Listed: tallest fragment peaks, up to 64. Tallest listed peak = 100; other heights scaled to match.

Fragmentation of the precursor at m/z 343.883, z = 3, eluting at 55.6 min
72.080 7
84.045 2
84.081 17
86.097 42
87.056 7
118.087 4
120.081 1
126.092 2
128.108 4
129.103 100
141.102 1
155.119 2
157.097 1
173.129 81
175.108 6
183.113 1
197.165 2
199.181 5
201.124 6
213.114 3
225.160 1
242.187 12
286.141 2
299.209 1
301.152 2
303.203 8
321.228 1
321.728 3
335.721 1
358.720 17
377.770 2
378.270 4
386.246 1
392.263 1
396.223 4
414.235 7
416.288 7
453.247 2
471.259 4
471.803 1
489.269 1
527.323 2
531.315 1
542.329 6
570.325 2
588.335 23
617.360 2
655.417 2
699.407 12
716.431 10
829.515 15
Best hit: SLLKGDLKGV
Estimated confidence: 99%
Monoisotopic mass: 1028.6230 Da
Matched intensity: 63%
Bonds covered: 9 of 9
Order not fixed by the main ion series: none
Marked peaks: y1 = 118.087; y2 = 175.108; y3 = 303.203; y4 = 416.288; y5 = 531.315; y6 = 588.335; y7 = 716.431; y7 2+ = 358.720; y8 = 829.515; y9 2+ = 471.803; b2 = 201.124; y2-H2O = 157.097; y6-H2O = 570.325; y7-NH3 = 699.407; b2-H2O = 183.113; a2 = 173.129; LK internal = 242.187; GDL internal = 286.141; LKG internal = 299.209; KGD internal = 301.152; LKGD internal = 414.235; Imm-V = 72.080; Imm-K-NH3 = 84.081; Imm-L/I = 86.097

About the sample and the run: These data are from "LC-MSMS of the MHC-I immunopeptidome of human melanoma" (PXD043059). Material from Homo sapiens was analysed. Experimental condition: extract: MHC class I immunoprecipitated peptides. Enzyme: none (no digestion step). The mass spectrometer was orbitrap.